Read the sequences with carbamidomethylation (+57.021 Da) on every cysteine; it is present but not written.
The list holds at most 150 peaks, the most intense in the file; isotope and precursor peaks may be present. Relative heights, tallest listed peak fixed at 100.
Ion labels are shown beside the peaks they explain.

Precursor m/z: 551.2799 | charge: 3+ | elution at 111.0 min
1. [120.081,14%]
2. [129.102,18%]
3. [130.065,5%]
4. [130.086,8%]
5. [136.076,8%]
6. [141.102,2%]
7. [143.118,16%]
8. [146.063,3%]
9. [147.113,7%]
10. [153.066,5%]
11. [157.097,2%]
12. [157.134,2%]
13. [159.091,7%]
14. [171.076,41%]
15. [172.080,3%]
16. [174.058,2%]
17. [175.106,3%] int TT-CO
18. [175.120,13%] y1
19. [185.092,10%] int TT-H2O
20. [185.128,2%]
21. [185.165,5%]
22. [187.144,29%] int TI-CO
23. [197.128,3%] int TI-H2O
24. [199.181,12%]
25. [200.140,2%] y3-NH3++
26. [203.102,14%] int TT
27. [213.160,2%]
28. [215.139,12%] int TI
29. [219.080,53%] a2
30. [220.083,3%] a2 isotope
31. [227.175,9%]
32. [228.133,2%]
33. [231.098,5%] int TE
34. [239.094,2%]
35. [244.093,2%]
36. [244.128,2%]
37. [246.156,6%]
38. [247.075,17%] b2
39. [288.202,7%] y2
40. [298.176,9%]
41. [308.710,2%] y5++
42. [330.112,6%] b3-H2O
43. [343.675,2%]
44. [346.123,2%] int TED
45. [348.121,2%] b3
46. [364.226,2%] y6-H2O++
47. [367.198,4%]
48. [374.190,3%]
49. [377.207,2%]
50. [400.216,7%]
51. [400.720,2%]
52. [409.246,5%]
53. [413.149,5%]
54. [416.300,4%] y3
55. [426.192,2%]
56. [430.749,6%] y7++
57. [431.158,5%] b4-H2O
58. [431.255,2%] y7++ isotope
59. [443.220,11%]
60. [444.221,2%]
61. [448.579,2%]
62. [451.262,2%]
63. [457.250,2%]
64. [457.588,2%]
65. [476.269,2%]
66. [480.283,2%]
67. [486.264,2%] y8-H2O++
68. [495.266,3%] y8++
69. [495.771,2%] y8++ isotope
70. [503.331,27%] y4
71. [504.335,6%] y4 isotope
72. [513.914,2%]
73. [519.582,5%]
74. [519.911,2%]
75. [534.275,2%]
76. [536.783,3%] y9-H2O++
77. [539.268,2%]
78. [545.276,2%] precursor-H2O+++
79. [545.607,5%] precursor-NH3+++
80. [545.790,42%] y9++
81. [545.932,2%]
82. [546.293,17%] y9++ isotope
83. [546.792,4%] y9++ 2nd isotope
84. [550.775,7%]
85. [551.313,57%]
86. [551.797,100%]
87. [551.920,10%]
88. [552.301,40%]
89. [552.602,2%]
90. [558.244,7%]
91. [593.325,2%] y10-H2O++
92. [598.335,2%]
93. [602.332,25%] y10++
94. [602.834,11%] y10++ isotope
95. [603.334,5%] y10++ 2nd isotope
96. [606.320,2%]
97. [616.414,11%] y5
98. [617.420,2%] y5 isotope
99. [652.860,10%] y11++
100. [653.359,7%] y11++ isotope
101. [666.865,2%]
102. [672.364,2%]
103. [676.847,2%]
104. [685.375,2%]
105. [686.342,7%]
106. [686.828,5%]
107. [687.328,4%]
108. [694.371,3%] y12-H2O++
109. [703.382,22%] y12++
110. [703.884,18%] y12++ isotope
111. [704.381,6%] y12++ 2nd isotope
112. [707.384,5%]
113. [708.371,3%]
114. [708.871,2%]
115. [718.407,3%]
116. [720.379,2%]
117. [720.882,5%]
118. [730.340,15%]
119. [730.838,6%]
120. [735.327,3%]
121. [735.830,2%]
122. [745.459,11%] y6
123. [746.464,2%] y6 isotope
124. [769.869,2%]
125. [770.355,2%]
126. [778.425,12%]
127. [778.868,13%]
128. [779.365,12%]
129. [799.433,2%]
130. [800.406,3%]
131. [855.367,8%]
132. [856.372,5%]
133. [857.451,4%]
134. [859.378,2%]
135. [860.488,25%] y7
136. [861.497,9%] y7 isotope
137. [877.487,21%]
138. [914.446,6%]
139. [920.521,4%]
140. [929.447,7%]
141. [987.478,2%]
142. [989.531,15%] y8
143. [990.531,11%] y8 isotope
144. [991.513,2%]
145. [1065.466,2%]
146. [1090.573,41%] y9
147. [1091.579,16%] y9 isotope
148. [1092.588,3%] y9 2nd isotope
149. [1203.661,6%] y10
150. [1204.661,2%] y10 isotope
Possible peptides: {"DMTTITEDEISKLR": "confident, 99%"}
Mods: none
Share of listed intensity explained: 46%
Cleavages seen: 12 of 13
Protein match: Splicing factor Cactin (CACTIN, Q8WUQ7)
Location: 365-378

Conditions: Taxon: Homo sapiens. Proteolytic enzyme: trypsin. Fragment ions were generated by HCD.